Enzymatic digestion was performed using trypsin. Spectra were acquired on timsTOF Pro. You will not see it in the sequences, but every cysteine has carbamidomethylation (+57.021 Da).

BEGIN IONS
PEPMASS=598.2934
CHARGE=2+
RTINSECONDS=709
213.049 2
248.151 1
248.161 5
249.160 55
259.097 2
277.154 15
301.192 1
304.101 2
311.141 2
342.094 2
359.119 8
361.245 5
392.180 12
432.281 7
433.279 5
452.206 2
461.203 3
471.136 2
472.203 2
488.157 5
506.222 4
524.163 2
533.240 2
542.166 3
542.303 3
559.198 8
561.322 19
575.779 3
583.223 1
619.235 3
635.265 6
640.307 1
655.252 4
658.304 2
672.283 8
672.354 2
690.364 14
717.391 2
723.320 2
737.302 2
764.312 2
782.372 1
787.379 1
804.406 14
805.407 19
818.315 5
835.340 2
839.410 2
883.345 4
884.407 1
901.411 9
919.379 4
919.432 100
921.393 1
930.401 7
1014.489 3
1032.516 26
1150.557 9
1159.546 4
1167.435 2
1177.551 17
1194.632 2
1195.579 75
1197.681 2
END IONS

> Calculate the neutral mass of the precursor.
The expression (m/z − 1.00728) × 2 evaluates to 1194.572 Da.

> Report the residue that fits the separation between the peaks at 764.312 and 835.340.
The gap comes to 71.028. The residue that fits is alanine (A), residue mass 71.037.

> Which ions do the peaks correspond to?
248.16 -> y2; 361.25 -> y3; 432.28 -> y4; 561.32 -> y5; 690.36 -> y6; 804.41 -> y7; 919.43 -> y8; 1032.52 -> y9; 277.15 -> b2; 392.18 -> b3; 506.22 -> b4; 635.27 -> b5; 764.31 -> b6; 835.34 -> b7; 672.35 -> y6-H2O; 787.38 -> y7-NH3; 818.32 -> b7-NH3; 249.16 -> a2; 1195.58 -> precursor; 359.12 -> int DNE; 472.20 -> int LDNE; 488.16 -> int DNEE

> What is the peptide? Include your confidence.
1) YLDNEEALTK | 99%

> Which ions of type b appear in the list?
b2, b3, b4, b5, b6 and b7.

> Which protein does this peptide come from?
Uncharacterized protein (Amuc_1229, B2URG9), residues 21 to 30.